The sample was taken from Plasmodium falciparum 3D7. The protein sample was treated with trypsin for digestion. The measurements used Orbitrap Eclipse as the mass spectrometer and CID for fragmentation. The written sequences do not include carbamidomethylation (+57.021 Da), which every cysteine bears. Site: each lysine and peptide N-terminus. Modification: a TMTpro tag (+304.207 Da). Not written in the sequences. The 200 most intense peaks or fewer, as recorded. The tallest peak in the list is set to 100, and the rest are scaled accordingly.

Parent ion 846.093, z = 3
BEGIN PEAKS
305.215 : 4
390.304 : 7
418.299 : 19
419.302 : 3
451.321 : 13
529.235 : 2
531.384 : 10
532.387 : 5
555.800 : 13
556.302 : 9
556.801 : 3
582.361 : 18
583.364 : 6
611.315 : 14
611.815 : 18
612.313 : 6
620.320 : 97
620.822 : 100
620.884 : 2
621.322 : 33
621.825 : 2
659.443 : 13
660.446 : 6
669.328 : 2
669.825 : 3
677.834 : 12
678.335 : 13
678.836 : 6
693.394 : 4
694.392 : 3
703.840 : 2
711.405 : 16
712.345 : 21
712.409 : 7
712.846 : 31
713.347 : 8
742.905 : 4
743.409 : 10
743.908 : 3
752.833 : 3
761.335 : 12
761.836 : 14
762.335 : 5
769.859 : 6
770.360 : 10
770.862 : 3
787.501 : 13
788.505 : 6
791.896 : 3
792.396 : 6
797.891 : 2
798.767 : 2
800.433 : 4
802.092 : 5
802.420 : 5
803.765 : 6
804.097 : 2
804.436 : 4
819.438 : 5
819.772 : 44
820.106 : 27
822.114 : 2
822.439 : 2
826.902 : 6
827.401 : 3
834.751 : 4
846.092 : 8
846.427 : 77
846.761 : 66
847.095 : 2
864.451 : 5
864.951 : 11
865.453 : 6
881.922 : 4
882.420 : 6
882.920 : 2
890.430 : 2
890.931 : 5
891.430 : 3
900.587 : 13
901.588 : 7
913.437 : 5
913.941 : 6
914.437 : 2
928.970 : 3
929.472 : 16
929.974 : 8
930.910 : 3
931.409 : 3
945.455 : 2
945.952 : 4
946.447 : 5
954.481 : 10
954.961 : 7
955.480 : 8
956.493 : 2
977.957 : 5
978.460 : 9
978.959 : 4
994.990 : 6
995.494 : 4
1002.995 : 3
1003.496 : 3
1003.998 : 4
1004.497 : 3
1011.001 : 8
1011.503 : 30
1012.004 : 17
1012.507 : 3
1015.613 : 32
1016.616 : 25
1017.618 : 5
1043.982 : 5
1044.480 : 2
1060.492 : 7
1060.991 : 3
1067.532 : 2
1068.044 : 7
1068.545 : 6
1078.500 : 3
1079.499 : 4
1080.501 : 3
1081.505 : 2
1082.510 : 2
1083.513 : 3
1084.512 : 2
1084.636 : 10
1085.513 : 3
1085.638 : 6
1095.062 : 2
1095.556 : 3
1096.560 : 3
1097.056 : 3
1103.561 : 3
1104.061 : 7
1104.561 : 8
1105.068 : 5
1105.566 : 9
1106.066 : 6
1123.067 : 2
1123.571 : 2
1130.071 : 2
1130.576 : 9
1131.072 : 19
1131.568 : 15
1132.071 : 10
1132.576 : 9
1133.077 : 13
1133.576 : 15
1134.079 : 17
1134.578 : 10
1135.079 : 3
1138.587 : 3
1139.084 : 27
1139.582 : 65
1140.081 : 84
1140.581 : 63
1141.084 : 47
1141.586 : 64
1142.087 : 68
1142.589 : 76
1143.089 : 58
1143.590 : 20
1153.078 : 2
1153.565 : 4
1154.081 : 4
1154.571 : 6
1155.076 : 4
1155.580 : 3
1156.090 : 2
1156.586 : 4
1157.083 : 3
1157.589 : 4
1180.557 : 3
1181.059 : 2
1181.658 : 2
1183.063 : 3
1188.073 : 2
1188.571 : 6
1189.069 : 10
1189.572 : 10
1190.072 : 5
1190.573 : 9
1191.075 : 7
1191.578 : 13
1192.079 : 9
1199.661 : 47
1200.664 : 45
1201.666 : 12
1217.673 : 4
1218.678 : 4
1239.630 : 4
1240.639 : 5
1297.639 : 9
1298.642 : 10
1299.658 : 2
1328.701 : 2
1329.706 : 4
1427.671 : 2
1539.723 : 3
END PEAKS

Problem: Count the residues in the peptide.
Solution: Number of residues: 15.

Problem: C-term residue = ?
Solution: It is lysine (K).

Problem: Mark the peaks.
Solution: 451.321 y1, 582.361 y2, 711.405 y3, 954.481 y5, 555.800 y6++, 1239.630 y7, 620.320 y7++, 677.834 y8++, 761.335 y9++, 418.299 b1, 531.384 b2, 659.443 b3, 787.501 b4, 900.587 b5, 1015.613 b6, 1297.639 b8, 791.896 b10++, 913.437 b12++, 977.957 b13++, 693.394 y3-H2O, 822.439 y4-H2O, 611.315 y7-H2O++, 712.345 y9-H3PO4++, 769.859 y10-H3PO4++, 890.430 y12-H3PO4++, 930.910 y12-NH3++, 1011.001 y14-H3PO4++, 1084.636 b7-H3PO4, 1199.661 b8-H3PO4, 1328.701 b9-H3PO4, 742.905 b10-H3PO4++, 864.451 b12-H3PO4++, 928.970 b13-H3PO4++, 390.304 a1, 846.092 prec+++, 529.235 int. ERNE, 305.215 tag ion, 419.302 b1 13C, 532.387 b2 13C, 556.302 y6++ 13C, 556.801 y6++ 13C2, 583.364 y2 13C, 611.815 y7-H2O++ 13C, 612.313 y7-H2O++ 13C2, 620.822 y7++ 13C, 621.322 y7++ 13C2, 621.825 y7++ 13C3, 660.446 b3 13C, 678.335 y8++ 13C, 678.836 y8++ 13C2, 694.392 y3-H2O 13C, 712.409 y3 13C, 712.846 y9-H3PO4++ 13C, 713.347 y9-H3PO4++ 13C2, 761.836 y9++ 13C, 762.335 y9++ 13C2, 770.360 y10-H3PO4++ 13C, 770.862 y10-H3PO4++ 13C2, 788.505 b4 13C, 901.588 b5 13C, 913.941 b12++ 13C, 914.437 b12++ 13C2, 931.409 y12-NH3++ 13C, 955.480 y5 13C, 978.460 b13++ 13C, 978.959 b13++ 13C2, 1016.616 b6 13C, 1017.618 b6 13C2, 1085.638 b7-H3PO4 13C, 1200.664 b8-H3PO4 13C, 1201.666 b8-H3PO4 13C2, 1240.639 y7 13C, 1298.642 b8 13C

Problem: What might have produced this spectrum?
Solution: LLQQIDS(+79.97)DERNEEMK
Confidence: high
Lower-ranked matches: n/a